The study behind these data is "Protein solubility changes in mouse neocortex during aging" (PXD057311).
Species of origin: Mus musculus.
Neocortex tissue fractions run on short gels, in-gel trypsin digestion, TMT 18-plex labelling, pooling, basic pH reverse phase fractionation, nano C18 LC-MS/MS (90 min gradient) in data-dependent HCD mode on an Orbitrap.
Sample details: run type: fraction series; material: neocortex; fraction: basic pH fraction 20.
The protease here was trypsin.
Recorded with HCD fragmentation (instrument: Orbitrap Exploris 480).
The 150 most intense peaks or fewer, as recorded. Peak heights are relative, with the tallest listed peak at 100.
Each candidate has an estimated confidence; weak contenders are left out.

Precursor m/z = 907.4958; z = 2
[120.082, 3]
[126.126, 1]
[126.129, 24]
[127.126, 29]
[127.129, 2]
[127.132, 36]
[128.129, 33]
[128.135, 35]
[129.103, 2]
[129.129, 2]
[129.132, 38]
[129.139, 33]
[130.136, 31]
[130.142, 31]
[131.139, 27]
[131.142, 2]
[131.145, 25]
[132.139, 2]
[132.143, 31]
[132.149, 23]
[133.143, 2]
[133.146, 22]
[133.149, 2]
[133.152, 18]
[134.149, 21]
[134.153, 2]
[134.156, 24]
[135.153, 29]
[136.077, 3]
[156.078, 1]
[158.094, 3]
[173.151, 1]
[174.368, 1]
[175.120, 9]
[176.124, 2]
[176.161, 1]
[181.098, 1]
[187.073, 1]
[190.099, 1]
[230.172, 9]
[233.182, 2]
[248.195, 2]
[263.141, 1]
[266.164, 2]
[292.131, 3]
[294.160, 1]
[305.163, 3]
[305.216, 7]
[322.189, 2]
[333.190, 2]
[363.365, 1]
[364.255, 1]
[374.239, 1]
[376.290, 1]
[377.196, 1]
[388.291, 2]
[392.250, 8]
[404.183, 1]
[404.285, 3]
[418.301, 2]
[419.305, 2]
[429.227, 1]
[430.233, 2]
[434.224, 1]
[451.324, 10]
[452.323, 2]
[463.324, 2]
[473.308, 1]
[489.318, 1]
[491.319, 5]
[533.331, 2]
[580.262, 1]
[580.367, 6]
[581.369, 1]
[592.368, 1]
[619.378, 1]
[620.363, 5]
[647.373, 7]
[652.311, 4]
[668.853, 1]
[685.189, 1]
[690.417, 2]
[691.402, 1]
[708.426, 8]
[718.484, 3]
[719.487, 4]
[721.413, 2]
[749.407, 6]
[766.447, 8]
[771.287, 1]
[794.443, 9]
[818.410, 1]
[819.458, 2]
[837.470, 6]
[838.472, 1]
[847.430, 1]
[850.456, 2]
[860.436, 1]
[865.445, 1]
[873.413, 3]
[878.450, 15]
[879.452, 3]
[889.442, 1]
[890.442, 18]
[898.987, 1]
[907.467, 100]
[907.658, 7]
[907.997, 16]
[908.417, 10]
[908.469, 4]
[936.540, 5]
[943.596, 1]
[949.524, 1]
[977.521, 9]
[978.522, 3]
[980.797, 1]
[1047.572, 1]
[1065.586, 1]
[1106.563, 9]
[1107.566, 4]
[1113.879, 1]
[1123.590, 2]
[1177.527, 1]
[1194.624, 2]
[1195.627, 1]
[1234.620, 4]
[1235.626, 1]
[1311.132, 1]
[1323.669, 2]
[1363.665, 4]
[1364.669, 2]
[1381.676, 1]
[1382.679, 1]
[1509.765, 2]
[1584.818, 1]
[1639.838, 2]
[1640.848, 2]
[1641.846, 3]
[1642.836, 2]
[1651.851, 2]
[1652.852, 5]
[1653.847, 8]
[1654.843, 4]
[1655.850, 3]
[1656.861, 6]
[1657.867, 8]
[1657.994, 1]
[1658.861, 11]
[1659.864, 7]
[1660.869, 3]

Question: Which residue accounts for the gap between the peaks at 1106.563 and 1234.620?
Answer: Difference 128.057, in line with glutamine (Q) (residue mass 128.059).

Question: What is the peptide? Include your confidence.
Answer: (+304.21)-SVEEEVEQEK(+304.21) (confidence 0.99)

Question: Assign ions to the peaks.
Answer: 451.32 [y1] | 580.37 [y2] | 708.43 [y3] | 837.47 [y4] | 936.54 [y5] | 1065.59 [y6] | 1194.62 [y7] | 1323.67 [y8] | 392.25 [b1] | 491.32 [b2] | 620.36 [b3] | 749.41 [b4] | 878.45 [b5] | 977.52 [b6] | 1106.56 [b7] | 1234.62 [b8] | 1363.67 [b9] | 690.42 [y3-H2O] | 691.40 [y3-NH3] | 819.46 [y4-H2O] | 1047.57 [y6-H2O] | 473.31 [b2-H2O] | 860.44 [b5-H2O] | 364.26 [a1] | 463.32 [a2] | 592.37 [a3] | 721.41 [a4] | 850.46 [a5] | 949.52 [a6] | 898.99 [precursor-NH3 2+] | 305.22 [intact tag] | 126.13 [tag reporter] | 126.13 [tag reporter] | 127.13 [tag reporter] | 127.13 [tag reporter] | 127.13 [tag reporter] | 128.13 [tag reporter] | 128.14 [tag reporter] | 129.13 [tag reporter] | 129.13 [tag reporter] | 129.14 [tag reporter] | 130.14 [tag reporter] | 130.14 [tag reporter] | 131.14 [tag reporter] | 131.14 [tag reporter] | 131.15 [tag reporter] | 132.14 [tag reporter] | 132.14 [tag reporter] | 132.15 [tag reporter] | 133.14 [tag reporter] | 133.15 [tag reporter] | 133.15 [tag reporter] | 133.15 [tag reporter] | 134.15 [tag reporter] | 134.15 [tag reporter] | 134.16 [tag reporter] | 135.15 [tag reporter] | 452.32 [y1 isotope] | 581.37 [y2 isotope] | 838.47 [y4 isotope] | 879.45 [b5 isotope] | 978.52 [b6 isotope] | 1107.57 [b7 isotope] | 1195.63 [y7 isotope] | 1235.63 [b8 isotope] | 1364.67 [b9 isotope]

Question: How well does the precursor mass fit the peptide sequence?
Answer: Theoretical m/z = 907.4874, thus error = +9.3 ppm.

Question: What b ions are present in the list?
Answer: b1, b2, b3, b4, b5, b6, b7, b8 and b9.

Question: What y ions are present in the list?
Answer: y1, y2, y3, y4, y5, y6, y7 and y8.